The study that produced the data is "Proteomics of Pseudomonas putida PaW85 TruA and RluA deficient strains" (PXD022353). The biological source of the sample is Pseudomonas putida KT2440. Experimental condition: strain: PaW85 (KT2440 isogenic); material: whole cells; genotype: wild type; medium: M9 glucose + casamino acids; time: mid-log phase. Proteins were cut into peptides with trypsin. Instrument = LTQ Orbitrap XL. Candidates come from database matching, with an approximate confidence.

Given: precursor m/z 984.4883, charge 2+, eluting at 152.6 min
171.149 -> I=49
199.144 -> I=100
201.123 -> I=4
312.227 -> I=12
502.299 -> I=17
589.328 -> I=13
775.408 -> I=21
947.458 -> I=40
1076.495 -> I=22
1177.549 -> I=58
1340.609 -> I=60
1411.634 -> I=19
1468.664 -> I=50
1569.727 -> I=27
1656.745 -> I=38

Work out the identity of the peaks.
- y4, 502.299
- y5 +S, 589.328
- y6 +W, 775.408
- y8 +GD, 947.458
- y9 +E, 1076.495
- y10 +T, 1177.549
- y11 +Y, 1340.609
- y12 +A, 1411.634
- y13 +G, 1468.664
- y14 +T, 1569.727
- y15 +S, 1656.745
- b2 +VV, 199.144
- b3 +I, 312.227
- a2, 171.149
- internal IS, 201.123

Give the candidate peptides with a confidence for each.
* VVISTGAYTEGDWSNLQK: 99%

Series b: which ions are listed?
b2 and b3.